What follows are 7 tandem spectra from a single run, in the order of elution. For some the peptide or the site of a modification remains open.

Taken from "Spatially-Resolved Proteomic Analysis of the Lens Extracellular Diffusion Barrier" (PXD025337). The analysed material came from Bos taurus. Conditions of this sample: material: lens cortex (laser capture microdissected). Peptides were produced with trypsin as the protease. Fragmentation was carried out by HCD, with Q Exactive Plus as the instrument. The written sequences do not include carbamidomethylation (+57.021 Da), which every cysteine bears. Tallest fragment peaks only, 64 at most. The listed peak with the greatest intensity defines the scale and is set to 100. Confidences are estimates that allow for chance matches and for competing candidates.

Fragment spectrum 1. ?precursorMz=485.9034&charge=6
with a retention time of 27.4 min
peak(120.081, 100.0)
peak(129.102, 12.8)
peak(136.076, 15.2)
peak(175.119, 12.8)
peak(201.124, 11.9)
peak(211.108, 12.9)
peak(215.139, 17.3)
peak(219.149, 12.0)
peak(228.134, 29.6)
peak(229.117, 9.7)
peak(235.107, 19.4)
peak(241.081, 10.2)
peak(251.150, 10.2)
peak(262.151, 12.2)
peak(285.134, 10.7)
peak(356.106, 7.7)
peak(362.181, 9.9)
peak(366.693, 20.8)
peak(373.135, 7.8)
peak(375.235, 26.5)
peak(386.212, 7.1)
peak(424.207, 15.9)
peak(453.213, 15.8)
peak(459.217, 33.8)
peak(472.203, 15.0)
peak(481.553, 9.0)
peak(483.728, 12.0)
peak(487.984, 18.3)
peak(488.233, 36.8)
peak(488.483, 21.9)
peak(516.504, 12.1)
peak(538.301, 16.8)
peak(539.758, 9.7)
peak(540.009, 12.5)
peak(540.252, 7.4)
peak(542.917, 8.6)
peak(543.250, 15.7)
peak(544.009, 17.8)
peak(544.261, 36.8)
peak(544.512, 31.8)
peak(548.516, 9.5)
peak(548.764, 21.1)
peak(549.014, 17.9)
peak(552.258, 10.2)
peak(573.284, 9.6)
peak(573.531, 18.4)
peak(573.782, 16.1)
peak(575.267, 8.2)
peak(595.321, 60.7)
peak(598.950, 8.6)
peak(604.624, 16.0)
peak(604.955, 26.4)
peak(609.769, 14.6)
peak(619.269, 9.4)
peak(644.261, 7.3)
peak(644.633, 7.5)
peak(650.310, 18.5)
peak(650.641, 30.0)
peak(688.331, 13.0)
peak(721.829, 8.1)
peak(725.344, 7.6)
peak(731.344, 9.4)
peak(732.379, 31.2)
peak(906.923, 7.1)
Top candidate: VQEDFVEIHGKHNERQDDHGYISR picked at isotope +2, favoured, 80%; alternatively VQEDFVEIHGKHN(+0.98)ERQDDHGYISR picked at isotope +1, outside chance, 15%
The 1 Da shift has two readings: isotope or deamidation.
From protein: Alpha-crystallin A chain (CRYAA, P02470)
Residues: 89-112
Fragment ions for the first candidate:
y_1+ +R 175.119
y_2+ +S 262.151
y_3+ +I 375.235
y_4+ +Y 538.301
y_5+ +G 595.321
y_6+ +H 732.379
y_6++ 366.693
y_7++ +D 424.207
y_11+++ 459.217
y_13+++ +HN 542.917
y_15+++ +GK 604.624
y_16+++ +H 650.310
b_2+ +VQ 228.134
b_4+ +ED 472.203
b_5+ +F 619.269
b_2-NH3+ 211.108
int IS 201.124
int VE 229.117
int IH 251.150
int QED 373.135
F immonium 120.081
Y immonium 136.076
y_13+++ isotope 543.250
y_15+++ isotope 604.955
y_16+++ isotope 650.641

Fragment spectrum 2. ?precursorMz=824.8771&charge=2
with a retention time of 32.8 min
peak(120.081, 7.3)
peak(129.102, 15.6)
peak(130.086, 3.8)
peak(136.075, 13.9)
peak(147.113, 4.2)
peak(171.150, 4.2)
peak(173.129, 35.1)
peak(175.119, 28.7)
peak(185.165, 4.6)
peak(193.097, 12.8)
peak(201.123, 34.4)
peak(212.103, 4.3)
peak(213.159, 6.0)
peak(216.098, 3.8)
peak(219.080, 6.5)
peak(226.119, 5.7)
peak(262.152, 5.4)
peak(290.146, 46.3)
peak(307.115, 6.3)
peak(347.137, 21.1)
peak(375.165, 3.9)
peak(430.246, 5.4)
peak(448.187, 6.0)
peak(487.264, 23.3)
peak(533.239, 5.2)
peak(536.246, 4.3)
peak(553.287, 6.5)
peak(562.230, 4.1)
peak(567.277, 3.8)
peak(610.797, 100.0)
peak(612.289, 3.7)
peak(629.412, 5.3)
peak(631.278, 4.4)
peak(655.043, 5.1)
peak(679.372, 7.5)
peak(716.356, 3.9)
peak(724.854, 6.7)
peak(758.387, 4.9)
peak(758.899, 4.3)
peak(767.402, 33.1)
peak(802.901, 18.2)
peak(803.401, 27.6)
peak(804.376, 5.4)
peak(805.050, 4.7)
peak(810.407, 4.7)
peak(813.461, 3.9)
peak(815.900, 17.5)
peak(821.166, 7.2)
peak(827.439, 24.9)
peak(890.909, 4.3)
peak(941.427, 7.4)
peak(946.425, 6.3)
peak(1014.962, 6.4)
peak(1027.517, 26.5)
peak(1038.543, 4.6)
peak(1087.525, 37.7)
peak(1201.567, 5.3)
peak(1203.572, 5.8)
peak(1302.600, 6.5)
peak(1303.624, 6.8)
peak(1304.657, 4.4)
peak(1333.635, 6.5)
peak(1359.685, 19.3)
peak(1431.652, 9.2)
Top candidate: M(+15.99)AQTNPM(+31.99)PGSVGPWK, probable, 90%
Modifications: oxidation on M1 and dioxidation on M7
Theoretical neutral mass: 1647.7385 Da
Intensity explained: 22%
Backbone bonds with an ion: 8 of 14
From protein: Beta-crystallin A3 (CRYBA1, P11843)
Residues: 18-32
Fragment ions:
y_1+ +K 147.113
y_3+ +PW 430.246
y_4+ +G 487.264
y_8+ 827.439
y_10+ +PM(+31.99) 1087.525
y_11+ +N 1201.567
y_12+ +T 1302.600
b_2+ +M(+15.99)A 219.080
b_3+ +Q 347.137
b_4+ +T 448.187
b_5+ +N 562.230
y_1-H2O+ 129.102
y_1-NH3+ 130.086
y_8-NH3+ 810.407

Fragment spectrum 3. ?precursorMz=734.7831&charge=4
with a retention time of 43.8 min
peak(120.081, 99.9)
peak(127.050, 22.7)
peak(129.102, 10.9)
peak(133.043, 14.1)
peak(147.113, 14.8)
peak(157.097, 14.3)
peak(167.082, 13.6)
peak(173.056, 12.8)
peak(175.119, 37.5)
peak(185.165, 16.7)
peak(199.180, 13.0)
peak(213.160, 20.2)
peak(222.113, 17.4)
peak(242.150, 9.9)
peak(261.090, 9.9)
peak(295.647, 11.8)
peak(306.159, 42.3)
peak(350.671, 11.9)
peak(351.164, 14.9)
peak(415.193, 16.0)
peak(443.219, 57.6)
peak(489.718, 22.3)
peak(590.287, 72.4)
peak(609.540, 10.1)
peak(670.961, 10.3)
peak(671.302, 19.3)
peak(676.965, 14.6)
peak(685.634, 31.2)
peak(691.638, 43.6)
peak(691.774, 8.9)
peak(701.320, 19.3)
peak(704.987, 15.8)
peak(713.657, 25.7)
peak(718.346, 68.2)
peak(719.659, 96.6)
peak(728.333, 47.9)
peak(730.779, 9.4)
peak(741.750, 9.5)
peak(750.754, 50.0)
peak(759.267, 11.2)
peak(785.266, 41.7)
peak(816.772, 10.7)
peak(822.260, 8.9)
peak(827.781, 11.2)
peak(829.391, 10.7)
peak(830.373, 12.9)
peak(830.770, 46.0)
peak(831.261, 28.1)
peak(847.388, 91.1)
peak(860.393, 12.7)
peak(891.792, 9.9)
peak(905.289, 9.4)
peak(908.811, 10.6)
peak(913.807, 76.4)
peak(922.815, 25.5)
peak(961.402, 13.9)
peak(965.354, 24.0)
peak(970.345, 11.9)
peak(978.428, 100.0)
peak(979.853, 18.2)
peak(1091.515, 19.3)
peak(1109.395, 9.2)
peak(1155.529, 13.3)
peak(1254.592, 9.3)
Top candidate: DFNGQM(+15.99)HETT(+79.97)EDCPSIMEQFHMR, uncertain, 45%; alternatively DFNGQM(+15.99)HET(+79.97)TEDCPSIMEQFHMR, outside chance, 35%; alternatively DFNGQM(+15.99)HETTEDCPS(+79.97)IMEQFHMR, outside chance, 5%; alternatively something else, outside chance, 15%
Same sequence; the site is what is uncertain.
From protein: Gamma-crystallin S (CRYGS, P06504)
Residues: 103-125
Fragment ions for the first candidate:
y_1+ +R 175.119
y_2+ +M 306.159
y_3+ +H 443.219
y_3++ 222.113
y_4+ +F 590.287
y_4++ 295.647
y_5+ +Q 718.346
y_6+ +E 847.388
y_7+ +M 978.428
y_7++ 489.718
y_8+ +I 1091.515
b_13++ 831.261
b_16++ +PSI 979.853
y_5-NH3+ 701.320
y_5-NH3++ 351.164
y_6-H2O++ 415.193
y_7-NH3+ 961.402
b_13-H2O++ 822.260
int ME 261.090
F immonium 120.081
C(cam) immonium 133.043

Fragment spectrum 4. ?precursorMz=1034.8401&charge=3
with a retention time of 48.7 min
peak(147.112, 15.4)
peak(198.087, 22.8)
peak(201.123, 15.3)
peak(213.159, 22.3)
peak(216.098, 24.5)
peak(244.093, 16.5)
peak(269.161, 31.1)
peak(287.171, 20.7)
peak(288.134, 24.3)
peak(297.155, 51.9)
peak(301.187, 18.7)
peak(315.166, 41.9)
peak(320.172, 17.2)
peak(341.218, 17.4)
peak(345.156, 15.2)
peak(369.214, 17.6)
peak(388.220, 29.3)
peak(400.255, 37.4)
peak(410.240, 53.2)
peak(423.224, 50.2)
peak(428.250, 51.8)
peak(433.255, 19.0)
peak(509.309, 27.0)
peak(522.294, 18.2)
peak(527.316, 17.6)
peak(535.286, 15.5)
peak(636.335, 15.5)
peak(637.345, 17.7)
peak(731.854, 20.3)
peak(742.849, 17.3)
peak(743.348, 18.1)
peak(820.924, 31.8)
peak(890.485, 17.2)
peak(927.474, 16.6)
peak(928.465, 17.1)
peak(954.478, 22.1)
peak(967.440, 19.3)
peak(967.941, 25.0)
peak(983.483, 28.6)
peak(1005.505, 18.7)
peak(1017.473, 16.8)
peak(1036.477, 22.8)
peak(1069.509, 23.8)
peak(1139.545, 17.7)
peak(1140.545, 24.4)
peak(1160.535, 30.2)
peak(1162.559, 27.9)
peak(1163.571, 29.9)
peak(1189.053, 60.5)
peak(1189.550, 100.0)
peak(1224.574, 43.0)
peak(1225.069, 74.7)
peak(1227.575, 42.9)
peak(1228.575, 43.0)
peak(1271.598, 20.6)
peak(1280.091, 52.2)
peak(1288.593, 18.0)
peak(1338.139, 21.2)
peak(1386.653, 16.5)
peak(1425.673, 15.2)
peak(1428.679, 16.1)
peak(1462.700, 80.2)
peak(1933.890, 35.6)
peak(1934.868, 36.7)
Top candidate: AGSVLVQAGPW(+3.99)VGYEQANCKGEQFVFEK, uncertain, 40%; alternatively something else, uncertain, 60%
Fragment ions:
y_1+ +K 147.112
y_3+ +FE 423.224
y_4+ +V 522.294
y_8+ 983.483
y_10+ +CK 1271.598
y_16+ 1933.890
y_16++ 967.440
y_19++ +PW(+3.99)V 1160.535
y_20++ +G 1189.053
y_21++ +A 1224.574
y_22++ +Q 1288.593
y_23++ +V 1338.139
b_3+ +AGS 216.098
b_4+ +V 315.166
b_5+ +L 428.250
b_6+ +V 527.316
y_22-NH3++ 1280.091
b_3-H2O+ 198.087
b_4-H2O+ 297.155
b_5-H2O+ 410.240
b_6-H2O+ 509.309
a_4+ 287.171
a_5+ 400.255
int LVQ 341.218
int GPW(+3.99) 345.156
y_16++ isotope 967.941
y_20++ isotope 1189.550
y_21++ isotope 1225.069

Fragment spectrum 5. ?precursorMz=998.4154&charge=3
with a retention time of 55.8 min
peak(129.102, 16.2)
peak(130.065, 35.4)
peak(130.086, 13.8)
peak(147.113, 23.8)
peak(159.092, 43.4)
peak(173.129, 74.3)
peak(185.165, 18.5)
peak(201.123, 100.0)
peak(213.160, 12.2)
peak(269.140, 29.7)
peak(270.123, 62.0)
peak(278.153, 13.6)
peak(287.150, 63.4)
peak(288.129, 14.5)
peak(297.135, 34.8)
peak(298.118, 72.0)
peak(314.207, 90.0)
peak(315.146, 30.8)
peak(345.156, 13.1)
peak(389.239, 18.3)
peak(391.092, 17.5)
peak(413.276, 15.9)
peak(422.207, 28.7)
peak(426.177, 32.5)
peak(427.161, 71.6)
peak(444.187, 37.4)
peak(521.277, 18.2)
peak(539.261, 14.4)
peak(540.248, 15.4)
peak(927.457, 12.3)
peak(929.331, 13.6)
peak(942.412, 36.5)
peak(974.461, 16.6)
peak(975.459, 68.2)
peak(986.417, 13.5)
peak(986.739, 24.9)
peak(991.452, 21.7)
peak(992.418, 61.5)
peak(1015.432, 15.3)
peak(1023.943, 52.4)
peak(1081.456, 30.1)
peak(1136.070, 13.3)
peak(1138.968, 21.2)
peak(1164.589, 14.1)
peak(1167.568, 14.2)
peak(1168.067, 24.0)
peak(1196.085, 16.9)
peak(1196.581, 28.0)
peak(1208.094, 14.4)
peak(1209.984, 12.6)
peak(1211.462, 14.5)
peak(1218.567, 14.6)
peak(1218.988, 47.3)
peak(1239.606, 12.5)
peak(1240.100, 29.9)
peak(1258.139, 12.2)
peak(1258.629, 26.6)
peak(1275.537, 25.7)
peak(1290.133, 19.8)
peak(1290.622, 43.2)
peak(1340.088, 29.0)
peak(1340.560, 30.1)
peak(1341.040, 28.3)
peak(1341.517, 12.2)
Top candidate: not identified

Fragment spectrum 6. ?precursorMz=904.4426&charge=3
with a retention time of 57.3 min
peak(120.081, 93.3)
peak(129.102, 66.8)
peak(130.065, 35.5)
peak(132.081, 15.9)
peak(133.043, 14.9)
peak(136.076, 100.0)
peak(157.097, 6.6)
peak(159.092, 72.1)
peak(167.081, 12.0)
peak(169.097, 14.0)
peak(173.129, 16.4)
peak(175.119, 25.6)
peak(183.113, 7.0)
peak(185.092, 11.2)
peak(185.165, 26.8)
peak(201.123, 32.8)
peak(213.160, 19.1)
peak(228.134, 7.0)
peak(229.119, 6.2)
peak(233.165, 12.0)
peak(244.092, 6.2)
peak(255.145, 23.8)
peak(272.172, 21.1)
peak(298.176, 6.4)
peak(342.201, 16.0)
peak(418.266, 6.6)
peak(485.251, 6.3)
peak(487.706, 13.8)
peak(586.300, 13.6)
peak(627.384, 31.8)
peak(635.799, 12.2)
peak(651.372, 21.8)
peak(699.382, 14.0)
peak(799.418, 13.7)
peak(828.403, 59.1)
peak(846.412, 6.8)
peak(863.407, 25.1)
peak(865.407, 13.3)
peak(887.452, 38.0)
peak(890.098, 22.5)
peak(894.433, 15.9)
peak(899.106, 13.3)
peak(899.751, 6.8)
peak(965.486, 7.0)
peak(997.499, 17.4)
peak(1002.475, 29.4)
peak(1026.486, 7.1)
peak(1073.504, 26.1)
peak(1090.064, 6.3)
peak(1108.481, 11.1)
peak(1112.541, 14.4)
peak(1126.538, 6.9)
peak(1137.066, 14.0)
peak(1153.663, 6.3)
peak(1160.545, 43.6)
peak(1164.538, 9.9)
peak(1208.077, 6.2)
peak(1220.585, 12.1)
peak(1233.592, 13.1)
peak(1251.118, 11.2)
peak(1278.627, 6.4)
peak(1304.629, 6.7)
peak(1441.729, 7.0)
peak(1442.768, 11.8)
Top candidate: no peptide assigned

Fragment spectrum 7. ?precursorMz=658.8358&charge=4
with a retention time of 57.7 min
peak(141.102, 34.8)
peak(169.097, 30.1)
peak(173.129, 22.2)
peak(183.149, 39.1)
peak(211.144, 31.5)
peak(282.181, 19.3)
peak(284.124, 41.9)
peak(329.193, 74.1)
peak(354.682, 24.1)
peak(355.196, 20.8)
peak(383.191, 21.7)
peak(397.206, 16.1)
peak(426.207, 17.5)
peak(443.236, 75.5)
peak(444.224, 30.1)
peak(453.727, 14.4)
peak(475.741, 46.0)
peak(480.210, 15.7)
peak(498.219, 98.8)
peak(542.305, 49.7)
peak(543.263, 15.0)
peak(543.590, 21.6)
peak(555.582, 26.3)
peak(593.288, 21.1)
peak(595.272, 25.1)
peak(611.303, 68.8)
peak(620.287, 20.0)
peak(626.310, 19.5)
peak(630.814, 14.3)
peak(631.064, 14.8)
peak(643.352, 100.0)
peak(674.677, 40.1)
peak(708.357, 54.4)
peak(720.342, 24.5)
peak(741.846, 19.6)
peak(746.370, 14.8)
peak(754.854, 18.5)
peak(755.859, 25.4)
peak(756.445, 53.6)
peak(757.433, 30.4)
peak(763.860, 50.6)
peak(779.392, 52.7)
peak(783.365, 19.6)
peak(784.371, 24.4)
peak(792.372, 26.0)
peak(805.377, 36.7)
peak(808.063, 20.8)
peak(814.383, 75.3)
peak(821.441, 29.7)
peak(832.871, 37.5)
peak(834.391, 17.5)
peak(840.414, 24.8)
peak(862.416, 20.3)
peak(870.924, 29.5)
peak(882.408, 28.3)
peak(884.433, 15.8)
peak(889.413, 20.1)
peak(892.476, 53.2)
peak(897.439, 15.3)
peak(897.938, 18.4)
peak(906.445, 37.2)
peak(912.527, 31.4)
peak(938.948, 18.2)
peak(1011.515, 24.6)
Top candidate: IPADVDPLAITSSLSSDGVLTVNGPR plus a calcium ion in place of two protons (+37.947 Da), site not determined, probable, 90%
From protein: Alpha-crystallin B chain (CRYAB, P02510)
Residues: 124-149
Fragment ions:
y_3+ +GPR 329.193
y_4+ +N 443.236
y_5+ +V 542.305
y_6+ +T 643.352
y_9+ +GVL 912.527
y_12++ +SSD(+37.95) 620.287
y_14++ +SL 720.342
y_15++ +S 763.860
y_16++ +T 814.383
y_17++ +I 870.924
y_18++ +A 906.445
y_20++ +PL 1011.515
b_2+ +IP 211.144
b_3+ +A 282.181
b_4+ +D 397.206
b_6+ +VD 611.303
b_7+ +P 708.357
b_8+ +L 821.441
b_9+ +A 892.476
y_4-NH3+ 426.207
y_15-H2O++ 754.854
y_16-H2O++ 805.377
y_17-NH3++ 862.416
y_18-H2O++ 897.439
y_18-NH3++ 897.938
b_6-H2O+ 593.288
a_2+ 183.149
int PA-CO 141.102
int PA 169.097
int PAD 284.124
int PADV 383.191
int PADVD 498.219
int PADVDP 595.272